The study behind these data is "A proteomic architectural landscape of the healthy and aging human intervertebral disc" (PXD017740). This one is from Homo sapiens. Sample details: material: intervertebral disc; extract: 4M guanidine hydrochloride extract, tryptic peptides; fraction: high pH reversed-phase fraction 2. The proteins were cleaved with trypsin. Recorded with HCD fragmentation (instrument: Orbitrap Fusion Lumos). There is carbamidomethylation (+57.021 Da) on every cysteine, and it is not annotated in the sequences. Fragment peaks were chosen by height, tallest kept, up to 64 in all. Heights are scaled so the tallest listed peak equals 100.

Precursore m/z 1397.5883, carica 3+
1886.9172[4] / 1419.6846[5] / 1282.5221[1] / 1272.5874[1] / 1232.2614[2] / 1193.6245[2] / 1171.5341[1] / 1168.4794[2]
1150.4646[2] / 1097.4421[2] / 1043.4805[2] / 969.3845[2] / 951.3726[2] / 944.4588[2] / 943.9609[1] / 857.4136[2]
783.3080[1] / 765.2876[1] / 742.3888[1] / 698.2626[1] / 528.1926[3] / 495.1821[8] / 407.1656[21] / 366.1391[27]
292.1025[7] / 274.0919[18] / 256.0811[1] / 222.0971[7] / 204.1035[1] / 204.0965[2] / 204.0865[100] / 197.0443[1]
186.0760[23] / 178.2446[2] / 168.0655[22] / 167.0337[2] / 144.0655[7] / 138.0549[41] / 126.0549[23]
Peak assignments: none
Peptide call: not identified